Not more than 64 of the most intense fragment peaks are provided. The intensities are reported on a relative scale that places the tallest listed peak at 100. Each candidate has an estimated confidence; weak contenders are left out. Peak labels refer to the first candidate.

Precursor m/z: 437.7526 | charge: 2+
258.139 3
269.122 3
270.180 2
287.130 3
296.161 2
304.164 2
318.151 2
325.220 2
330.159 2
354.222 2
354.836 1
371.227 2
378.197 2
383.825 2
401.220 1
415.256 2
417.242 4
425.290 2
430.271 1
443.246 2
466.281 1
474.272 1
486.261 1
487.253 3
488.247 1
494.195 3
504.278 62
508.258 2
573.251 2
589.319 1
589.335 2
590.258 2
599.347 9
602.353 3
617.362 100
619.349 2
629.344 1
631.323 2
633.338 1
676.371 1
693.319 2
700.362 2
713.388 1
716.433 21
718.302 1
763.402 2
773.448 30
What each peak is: {"y2": 304.164, "y3": 417.242, "y4": 504.278, "y5": 617.362, "y6": 716.433, "y7": 773.448, "b4": 371.227, "y2-NH3": 287.130, "y4-H2O": 486.261, "y4-NH3": 487.253, "y5-H2O": 599.347, "internal GVL": 270.180, "internal LSIE": 443.246}
Matches:
1. TGVLSIER	99%
PTMs: none
Error: -1.5 ppm
Matched intensity: 80%
Backbone bonds with an ion: 6 of 7
Species: Caulobacter vibrioides
Measured neutral mass: 873.491 Da

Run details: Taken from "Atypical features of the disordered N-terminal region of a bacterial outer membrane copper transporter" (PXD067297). The sample analysed here came from Caulobacter vibrioides NA1000. Sample details: strain: NA1000; medium: PYE. The peptides come from proteins digested with trypsin. Acquisition instrument: timsTOF Pro.